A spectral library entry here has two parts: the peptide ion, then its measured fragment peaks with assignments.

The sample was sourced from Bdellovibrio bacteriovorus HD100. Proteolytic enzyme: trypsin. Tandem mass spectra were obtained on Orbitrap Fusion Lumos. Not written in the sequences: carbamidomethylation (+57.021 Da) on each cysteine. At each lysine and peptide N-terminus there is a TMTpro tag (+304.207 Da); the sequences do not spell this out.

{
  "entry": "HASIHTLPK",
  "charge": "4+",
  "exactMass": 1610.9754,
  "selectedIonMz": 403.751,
  "mz_values": [110.0710, 223.0640, 226.8156, 226.8317, 274.6891, 274.8350, 281.0517, 284.1673, 297.0821, 299.0614, 300.6750, 305.2136, 311.8456, 340.2096, 348.2115, 357.2164, 369.1222, 376.2887, 388.2895, 392.2479, 411.7486, 413.2507, 425.7466, 442.2744, 451.3187, 467.2653, 505.3310, 524.8049, 525.3061, 527.3126, 548.3732, 582.3287, 600.3416, 695.4158, 712.4225, 713.4278, 745.2779, 745.3494, 889.4801, 1218.3018],
  "intensity_values": [47, 38, 92, 39, 41, 15, 12, 10, 19, 100, 15, 22, 14, 13, 9, 14, 10, 22, 15, 11, 28, 13, 22, 13, 79, 39, 40, 12, 18, 11, 49, 9, 28, 12, 10, 36, 11, 9, 12, 11],
  "ion": ["Imm-H", "", "", "", "y2(2+)", "", "", "b5(3+)", "", "", "b3(2+)", "tag ion", "", "", "b4-H2O(2+)", "b4(2+)", "", "", "", "", "", "", "b5(2+)", "b1", "y1", "b6-H2O(2+)", "", "", "", "", "y2", "b3-H2O", "b3", "b4-H2O", "", "b4", "", "", "", ""]
}
Posterior probability: 0.99

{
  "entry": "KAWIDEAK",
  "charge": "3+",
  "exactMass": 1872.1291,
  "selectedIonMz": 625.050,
  "mz_values": [221.0841, 225.0425, 226.8258, 230.1700, 233.1805, 239.0943, 295.1025, 305.2140, 369.2613, 404.7798, 418.2983, 451.3200, 483.8223, 497.8199, 522.3559, 547.3704, 548.3727, 554.3611, 611.8745, 651.3989, 676.3944, 702.4273, 703.4302, 766.4263, 784.9675, 833.5016, 856.5045, 859.0106, 859.5115, 879.5100, 1062.6093, 1065.5829, 1089.5247, 1089.6771, 1136.6257, 1550.8625, 1552.8622, 1560.8931, 1562.8961, 1564.8958],
  "intensity_values": [13, 16, 29, 23, 18, 22, 15, 25, 19, 26, 17, 38, 23, 47, 30, 30, 78, 16, 42, 37, 19, 25, 45, 39, 13, 19, 100, 50, 71, 21, 14, 14, 16, 20, 18, 56, 31, 30, 28, 23],
  "ion": ["", "", "", "", "", "", "", "tag ion", "b1(2+)", "b2(2+)", "", "y1", "", "b3(2+)", "y2", "", "", "b4(2+)", "b5(2+)", "y3", "b6(2+)", "", "", "y4", "", "", "", "", "", "y5", "", "y6", "", "", "y7", "", "", "", "", ""]
}
Posterior probability: 0.99